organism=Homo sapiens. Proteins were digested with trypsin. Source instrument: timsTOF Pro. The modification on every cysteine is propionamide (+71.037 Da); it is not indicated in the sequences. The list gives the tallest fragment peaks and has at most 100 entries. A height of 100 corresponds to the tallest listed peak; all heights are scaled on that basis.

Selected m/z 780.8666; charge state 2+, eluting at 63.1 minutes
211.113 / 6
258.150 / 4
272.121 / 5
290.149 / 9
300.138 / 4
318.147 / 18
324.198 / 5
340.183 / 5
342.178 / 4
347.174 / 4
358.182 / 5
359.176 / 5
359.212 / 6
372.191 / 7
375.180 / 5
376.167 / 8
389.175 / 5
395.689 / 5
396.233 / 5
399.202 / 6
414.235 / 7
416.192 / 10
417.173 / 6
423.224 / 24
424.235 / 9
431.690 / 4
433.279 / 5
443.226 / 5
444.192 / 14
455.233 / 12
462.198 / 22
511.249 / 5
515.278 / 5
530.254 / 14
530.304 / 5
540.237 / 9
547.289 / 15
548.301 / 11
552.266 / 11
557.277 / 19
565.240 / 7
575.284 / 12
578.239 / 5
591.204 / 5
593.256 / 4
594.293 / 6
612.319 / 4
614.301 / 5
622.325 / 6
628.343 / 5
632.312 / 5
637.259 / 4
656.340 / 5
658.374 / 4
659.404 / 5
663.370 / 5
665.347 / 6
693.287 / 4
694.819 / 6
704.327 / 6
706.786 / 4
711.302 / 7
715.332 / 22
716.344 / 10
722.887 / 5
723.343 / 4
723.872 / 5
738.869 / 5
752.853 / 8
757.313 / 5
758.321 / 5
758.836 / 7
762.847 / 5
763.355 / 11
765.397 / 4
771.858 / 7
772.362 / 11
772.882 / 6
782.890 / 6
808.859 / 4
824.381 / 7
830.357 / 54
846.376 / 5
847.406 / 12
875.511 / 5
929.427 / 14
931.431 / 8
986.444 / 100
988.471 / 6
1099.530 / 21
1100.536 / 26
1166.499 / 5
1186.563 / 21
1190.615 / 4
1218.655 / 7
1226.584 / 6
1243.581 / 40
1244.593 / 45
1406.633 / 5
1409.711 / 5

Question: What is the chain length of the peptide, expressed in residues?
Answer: Peptide length = 14 residues.

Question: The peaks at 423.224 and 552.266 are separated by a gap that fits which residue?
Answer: Between the peaks lies a gap of 129.042, matching glutamate (E), for which the residue mass is 129.043.

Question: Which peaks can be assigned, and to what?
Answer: {"290.15": "a3+", "300.14": "b3-H2O+", "318.15": "b3+", "423.22": "y3+", "444.19": "b5-H2O+", "462.20": "b5+", "547.29": "a6+", "552.27": "y4+", "557.28": "b6-H2O+", "575.28": "b6+", "614.30": "b7-H2O+", "632.31": "b7+", "694.82": "y12-H2O++", "715.33": "y5+", "771.86": "precursor-H2O++", "772.36": "precursor-NH3++", "830.36": "y6+", "929.43": "y7+", "986.44": "y8+", "1099.53": "y9+", "1100.54": "y9+ 13C", "1186.56": "y10+", "1243.58": "y11+", "1244.59": "y11+ 13C", "1406.63": "y12+"}

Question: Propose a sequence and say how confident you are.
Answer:
* GPYGSLGVDYEFEK, very strong

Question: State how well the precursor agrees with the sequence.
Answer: Theoretical m/z = 780.8645, thus error = +2.7 ppm.

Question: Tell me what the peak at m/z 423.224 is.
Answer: You are looking at y3+ at m/z 423.224, which corresponds to the last 3 residues (FEK), charge 1+.

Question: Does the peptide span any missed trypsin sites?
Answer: There are none.

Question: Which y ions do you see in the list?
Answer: y3, y4, y5, y6, y7, y8, y9, y10, y11 and y12.